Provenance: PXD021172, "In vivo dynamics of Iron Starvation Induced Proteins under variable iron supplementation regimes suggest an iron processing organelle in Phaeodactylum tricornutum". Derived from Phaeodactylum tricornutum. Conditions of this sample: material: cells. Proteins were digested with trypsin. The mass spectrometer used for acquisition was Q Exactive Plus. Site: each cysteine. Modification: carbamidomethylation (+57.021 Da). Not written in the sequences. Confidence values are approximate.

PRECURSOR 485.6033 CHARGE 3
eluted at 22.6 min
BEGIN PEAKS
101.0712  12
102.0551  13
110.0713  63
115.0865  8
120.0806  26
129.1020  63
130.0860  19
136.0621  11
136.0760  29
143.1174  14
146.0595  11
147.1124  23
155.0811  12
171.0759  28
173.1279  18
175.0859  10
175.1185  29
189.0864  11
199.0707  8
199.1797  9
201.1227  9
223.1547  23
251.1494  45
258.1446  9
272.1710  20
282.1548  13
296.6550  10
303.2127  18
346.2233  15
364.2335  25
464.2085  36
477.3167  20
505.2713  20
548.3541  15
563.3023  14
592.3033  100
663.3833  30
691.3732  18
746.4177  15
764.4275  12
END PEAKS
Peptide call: HLILADTVSSDRK [firm, 99%]
Mods: none
Elemental formula: C62H107N19O21
Mass error: -0.6 ppm
Cleavages seen: 10 of 12
Taxon: Phaeodactylum tricornutum
Observed mass: 1453.788 Da
Annotated peaks: immonium H = 110.0713, y1-H2O = 129.1020, y1-NH3 = 130.0860, y1 = 147.1124, internal TV-CO = 173.1279, internal TV = 201.1227, a2 = 223.1547, b2 = 251.1494, y5++ = 296.6550, y2 = 303.2127, b3-H2O = 346.2233, b3 = 364.2335, b4 = 477.3167, y4 = 505.2713, b5 = 548.3541, y5 = 592.3033, b6 = 663.3833, y6 = 691.3732, b7-H2O = 746.4177, b7 = 764.4275